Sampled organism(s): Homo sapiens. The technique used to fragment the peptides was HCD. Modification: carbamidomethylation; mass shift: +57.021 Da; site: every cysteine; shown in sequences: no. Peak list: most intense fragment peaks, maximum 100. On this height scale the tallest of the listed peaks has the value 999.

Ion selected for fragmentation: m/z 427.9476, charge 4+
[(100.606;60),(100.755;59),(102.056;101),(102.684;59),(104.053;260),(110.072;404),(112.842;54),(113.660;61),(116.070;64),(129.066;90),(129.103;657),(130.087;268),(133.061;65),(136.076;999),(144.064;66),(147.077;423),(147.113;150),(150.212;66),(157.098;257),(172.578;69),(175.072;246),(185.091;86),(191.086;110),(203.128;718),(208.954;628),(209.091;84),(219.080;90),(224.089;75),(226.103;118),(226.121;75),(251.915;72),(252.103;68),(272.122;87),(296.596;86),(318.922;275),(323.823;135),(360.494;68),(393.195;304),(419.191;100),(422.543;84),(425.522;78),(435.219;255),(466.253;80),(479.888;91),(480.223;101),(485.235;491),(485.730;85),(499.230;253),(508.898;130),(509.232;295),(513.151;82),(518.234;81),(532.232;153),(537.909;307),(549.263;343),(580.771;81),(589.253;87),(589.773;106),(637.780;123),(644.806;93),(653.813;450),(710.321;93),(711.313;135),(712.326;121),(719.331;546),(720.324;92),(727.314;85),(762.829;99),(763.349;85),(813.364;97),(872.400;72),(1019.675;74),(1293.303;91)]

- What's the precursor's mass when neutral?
  The expression (m/z − 1.00728) × 4 evaluates to 1707.761 Da.

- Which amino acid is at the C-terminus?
  Residue: lysine (K).

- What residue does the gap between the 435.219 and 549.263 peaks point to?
  Delta = 114.044; match: asparagine (N) (residue mass 114.043).

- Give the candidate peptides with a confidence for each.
    PSSMETRAHYNSSNK (confidence 99%)

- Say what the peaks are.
  147.113 [y1], 435.219 [y4], 549.263 [y5], 712.326 [y6], 393.195 [y10+++], 653.813 [y11++], 719.331 [y12++], 479.888 [y12+++], 508.898 [y13+++], 537.909 [y14+++], 185.091 [b2], 272.122 [b3], 499.230 [b9++], 637.780 [b11++], 425.522 [b11+++], 129.103 [y1-H2O], 130.087 [y1-NH3], 532.232 [y5-NH3], 644.806 [y11-H2O++], 710.321 [y12-H2O++], 157.098 [a2], 147.077 [internal SS-CO], 175.072 [internal SS], 191.086 [internal SM-CO], 219.080 [internal SM], 466.253 [internal TRAH], 102.056 [immonium E], 104.053 [immonium M], 110.072 [immonium H], 136.076 [immonium Y], 480.223 [y12+++ isotope]

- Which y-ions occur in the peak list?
  y1, y4, y5, y6, y10, y11, y12, y13 and y14.

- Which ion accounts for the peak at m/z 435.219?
  Ion y4 is the peak at m/z 435.219: the last 4 residues (SSNK), charge 1+.